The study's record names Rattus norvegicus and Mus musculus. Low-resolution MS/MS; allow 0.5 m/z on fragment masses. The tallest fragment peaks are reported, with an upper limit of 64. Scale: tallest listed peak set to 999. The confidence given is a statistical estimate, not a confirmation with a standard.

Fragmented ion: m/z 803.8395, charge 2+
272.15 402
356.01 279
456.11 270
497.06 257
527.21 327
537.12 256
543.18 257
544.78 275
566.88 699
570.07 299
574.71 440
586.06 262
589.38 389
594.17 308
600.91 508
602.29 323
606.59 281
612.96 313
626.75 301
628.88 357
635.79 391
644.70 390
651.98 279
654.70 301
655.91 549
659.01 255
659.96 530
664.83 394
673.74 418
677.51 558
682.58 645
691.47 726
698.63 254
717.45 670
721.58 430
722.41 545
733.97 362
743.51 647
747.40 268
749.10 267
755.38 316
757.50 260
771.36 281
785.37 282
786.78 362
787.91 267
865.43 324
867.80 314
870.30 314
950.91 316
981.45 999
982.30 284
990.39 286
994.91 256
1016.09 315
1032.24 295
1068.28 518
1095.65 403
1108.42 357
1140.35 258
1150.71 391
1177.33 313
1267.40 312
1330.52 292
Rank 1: not identified
Neutral mass: 1605.664 Da